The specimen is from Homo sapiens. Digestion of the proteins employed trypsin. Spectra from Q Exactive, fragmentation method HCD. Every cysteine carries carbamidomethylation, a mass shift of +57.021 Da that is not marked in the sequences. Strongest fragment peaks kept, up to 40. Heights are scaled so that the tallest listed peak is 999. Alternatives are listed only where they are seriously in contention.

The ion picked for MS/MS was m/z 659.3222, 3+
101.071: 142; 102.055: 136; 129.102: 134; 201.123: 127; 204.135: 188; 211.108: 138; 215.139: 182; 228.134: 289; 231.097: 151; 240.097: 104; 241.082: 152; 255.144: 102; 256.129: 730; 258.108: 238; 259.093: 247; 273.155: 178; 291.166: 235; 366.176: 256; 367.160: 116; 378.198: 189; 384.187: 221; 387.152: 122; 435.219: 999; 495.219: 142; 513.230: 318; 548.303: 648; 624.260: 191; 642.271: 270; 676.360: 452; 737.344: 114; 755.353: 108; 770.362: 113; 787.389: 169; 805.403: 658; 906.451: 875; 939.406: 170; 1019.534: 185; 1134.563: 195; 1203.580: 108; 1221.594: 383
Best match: (fo)-NLQEEISDLTEQLGSSGK (75%)
Measured neutral mass: 1974.945 Da
Peak labels: 101.071 imm Q; 102.055 imm E; 129.102 y1-18; 201.123 internal IS; 204.135 y2; 215.139 internal LT; 228.134 a2; 231.097 internal TE; 240.097 internal QE-18; 241.082 internal EE-18; 256.129 b2; 258.108 internal QE; 259.093 internal EE; 273.155 y3-18; 291.166 y3; 366.176 b3-18; 367.160 b3-17; 378.198 y4; 384.187 b3; 387.152 internal QEE; 435.219 y5; 495.219 b4-18; 513.230 b4; 548.303 y6; 624.260 b5-18; 642.271 b5; 676.360 y7; 737.344 b6-18; 755.353 b6; 787.389 y8-18; 805.403 y8; 906.451 y9; 939.406 b8-18; 1019.534 y10; 1134.563 y11; 1203.580 y12-18; 1221.594 y12